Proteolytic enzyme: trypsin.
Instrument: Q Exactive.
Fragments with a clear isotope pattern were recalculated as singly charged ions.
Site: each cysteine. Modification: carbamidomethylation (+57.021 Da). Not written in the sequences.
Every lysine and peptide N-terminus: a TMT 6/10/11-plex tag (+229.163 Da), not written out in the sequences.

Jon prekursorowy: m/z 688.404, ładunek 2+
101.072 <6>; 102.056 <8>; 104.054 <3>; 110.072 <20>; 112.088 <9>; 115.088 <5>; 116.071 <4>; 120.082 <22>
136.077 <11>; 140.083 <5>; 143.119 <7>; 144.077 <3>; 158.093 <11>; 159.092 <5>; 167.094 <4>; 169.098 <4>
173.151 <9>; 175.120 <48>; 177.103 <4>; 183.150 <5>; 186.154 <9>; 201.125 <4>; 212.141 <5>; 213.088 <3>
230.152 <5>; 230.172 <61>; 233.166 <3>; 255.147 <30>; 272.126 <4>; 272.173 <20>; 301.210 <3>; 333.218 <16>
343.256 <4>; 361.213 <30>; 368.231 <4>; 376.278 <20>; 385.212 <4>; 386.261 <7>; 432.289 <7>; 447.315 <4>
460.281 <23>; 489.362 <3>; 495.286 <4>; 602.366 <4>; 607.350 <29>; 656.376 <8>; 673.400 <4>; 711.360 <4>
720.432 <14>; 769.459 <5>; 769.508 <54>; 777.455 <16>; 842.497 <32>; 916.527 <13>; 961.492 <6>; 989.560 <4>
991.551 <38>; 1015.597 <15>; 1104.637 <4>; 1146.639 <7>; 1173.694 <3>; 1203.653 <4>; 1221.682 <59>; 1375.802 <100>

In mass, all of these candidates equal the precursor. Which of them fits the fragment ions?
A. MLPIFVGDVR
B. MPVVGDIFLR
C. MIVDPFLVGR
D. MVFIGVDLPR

D, sequence MVFIGVDLPR. Count of matched b and y ions: 3 for A, 3 for B, 3 for C and 13 for D.

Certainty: secure
Peak assignments: immonium M = 104.054, immonium R-17 = 112.088, immonium F = 120.082, y1-17 = 158.093, y1 = 175.120, whole tag = 230.172, y2-17 = 255.147, internal GVD = 272.126, y2 = 272.173, a1 = 333.218, b1 = 361.213, y3-17 = 368.231, internal IGVD = 385.212, a2 = 432.289, b2 = 460.281, b3 = 607.350, y6 = 656.376, b4 = 720.432, y7 = 769.459, b5 = 777.455, y8 = 916.527, b7 = 991.551, y9 = 1015.597, b8 = 1104.637, p = 1375.802